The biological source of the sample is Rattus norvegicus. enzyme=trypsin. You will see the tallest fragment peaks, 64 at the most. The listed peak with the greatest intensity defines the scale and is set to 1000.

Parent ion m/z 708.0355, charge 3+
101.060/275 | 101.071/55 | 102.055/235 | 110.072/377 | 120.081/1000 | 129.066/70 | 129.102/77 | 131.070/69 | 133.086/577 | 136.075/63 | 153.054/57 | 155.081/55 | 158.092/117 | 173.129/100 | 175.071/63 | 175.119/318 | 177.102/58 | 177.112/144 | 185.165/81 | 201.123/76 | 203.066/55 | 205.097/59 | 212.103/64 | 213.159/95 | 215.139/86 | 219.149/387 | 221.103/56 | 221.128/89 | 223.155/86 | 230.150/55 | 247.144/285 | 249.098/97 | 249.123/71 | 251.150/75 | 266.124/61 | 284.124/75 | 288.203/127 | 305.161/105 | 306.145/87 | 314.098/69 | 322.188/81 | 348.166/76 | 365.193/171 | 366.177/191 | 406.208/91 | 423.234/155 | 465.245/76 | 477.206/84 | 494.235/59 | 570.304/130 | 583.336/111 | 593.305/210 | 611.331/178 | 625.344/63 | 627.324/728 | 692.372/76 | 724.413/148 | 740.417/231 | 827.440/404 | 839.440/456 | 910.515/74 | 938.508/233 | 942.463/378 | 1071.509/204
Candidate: VFVQHIDVLEN(+0.98)SLGFTFR
Reliability: secure
Chemical formula: C99H148N24O28
Precursor mass error: -2.3 ppm
Intensity explained: 74%
Cleavages seen: 13 of 17
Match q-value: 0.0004
Organism: Rattus norvegicus
Neutral mass: 2121.085 Da
Residues the ladder does not order: V1-F2, V3-H5, S12-L13
Identified fragments: {"101.071": "imm. Q", "102.055": "imm. E", "110.072": "imm. H", "120.081": "imm. F", "158.092": "y1-NH3", "173.129": "internal-SL-CO", "175.071": "internal-N(+0.98)S-CO", "175.119": "y1", "177.102": "internal-GF-CO", "185.165": "internal-VL-CO", "201.123": "internal-SL", "203.066": "internal-N(+0.98)S", "205.097": "internal-GF", "213.159": "internal-VL", "219.149": "a2", "221.128": "internal-FT-CO", "223.155": "internal-HI-CO", "247.144": "b2", "249.123": "internal-FT", "251.150": "internal-HI", "266.124": "internal-QH", "305.161": "y2-NH3", "306.145": "internal-GFT", "322.188": "y2", "365.193": "internal-VQH", "366.177": "internal-HID", "406.208": "y3-NH3", "423.234": "y3", "465.245": "internal-HIDV", "494.235": "internal-QHID", "570.304": "y4", "583.336": "a5", "611.331": "b5", "627.324": "y5", "724.413": "b6", "827.440": "y7", "839.440": "b7", "910.515": "a8", "938.508": "b8", "942.463": "y8", "1071.509": "y9"}